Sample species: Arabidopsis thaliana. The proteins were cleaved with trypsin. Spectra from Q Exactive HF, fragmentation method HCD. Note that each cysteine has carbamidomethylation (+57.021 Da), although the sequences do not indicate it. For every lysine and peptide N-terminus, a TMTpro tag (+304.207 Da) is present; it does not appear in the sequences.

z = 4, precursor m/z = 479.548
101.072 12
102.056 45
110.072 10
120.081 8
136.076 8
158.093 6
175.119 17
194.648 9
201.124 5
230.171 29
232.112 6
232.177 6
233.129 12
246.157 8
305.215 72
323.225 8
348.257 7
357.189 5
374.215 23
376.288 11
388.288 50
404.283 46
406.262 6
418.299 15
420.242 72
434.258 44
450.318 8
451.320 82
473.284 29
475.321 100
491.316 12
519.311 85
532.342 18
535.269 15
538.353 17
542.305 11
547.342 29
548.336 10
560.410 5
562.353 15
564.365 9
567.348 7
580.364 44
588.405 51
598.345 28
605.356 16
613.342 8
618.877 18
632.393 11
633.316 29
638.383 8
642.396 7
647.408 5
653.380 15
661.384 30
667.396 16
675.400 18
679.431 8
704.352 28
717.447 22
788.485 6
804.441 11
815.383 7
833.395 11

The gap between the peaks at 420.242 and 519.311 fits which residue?
gap=99.069; residue=valine (V); residue mass=99.068

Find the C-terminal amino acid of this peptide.
The residue is lysine (K).

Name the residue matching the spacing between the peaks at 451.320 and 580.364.
With a residue mass of 129.043, glutamate (E) matches the gap of 129.044.

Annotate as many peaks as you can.
y1+ +K (451.320), y2+ +E (580.364), y3+ +V (679.431), y6++ +GDK (642.396), b1+ +D (420.242), b2+ +V (519.311), b3+ +L (632.393), b5+ +GD (804.441), b6++ +K (618.877), y2-H2O+ (562.353), a2+ (491.316), GDK internal (605.356), DKV internal (647.408), immonium E (102.056), tag ion (305.215)

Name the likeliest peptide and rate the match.
DVLGDKVEK
Reliability: 99%
Other candidates: none close

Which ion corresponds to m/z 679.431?
Peak m/z 679.431 -> y3+: the last 3 residues (VEK), charge 1+.

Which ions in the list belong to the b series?
b1, b2, b3, b5 and b6.

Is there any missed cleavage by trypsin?
The missed-cleavage count is 1, with no cut after K6.